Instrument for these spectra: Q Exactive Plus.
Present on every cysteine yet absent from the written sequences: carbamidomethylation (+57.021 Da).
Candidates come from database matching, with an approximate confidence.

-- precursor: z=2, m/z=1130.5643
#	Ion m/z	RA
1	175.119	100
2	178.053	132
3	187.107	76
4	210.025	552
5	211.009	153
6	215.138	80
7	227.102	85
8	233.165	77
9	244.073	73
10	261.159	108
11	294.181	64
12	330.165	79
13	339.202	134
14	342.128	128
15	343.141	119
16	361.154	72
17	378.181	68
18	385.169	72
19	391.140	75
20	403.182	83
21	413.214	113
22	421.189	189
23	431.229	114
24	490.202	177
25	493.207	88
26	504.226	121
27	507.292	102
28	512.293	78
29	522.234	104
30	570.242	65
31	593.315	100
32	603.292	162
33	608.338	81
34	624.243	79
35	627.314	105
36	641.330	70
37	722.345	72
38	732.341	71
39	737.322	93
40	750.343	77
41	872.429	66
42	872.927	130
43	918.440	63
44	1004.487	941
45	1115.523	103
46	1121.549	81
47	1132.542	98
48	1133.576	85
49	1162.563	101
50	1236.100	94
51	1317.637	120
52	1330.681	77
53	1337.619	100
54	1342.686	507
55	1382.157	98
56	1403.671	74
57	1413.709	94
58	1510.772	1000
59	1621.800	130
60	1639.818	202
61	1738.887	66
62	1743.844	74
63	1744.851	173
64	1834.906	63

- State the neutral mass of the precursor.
  2259.114 Da, which is the difference m/z − 1.00728 multiplied by 2.

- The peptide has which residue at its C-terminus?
  K, lysine.

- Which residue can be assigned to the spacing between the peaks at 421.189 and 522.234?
  That is a gap of 101.045, so it matches threonine (T) (residue mass 101.048).

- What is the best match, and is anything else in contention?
  LFCTVEPAPLQPGLLMDACK (99%)

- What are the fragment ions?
  * 378.181 = y3
* 493.207 = y4
* 624.243 = y5
* 737.322 = y6
* 1004.487 = y9
* 1132.542 = y10
* 1342.686 = y12
* 1413.709 = y13
* 1510.772 = y14
* 1639.818 = y15
* 1738.887 = y16
* 261.159 = b2
* 421.189 = b3
* 522.234 = b4
* 750.343 = b6
* 918.440 = b8
* 361.154 = y3-17
* 1115.523 = y10-17
* 1621.800 = y15-18
* 403.182 = b3-18
* 504.226 = b4-18
* 603.292 = b5-18
* 732.341 = b6-18
* 233.165 = a2
* 722.345 = a6
* 1121.549 = precursor-18^2
* 227.102 = EP internal
* 330.165 = TVE internal
* 339.202 = PLQ internal
* 490.202 = CTVE internal
* 507.292 = PAPLQ internal
* 512.293 = PGLLM internal
* 627.314 = PGLLMD internal

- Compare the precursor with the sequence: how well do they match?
  The error is +1.7 ppm, given a calculated m/z of 1130.5624.

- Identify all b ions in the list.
  b2, b3, b4, b6 and b8.

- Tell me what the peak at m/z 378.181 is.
  m/z 378.181, ion y3, the last 3 residues (ACK), charge 1+.

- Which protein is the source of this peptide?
  E3 ubiquitin-protein ligase TRIM35 (Trim35, Q8C006), residues 263 to 282.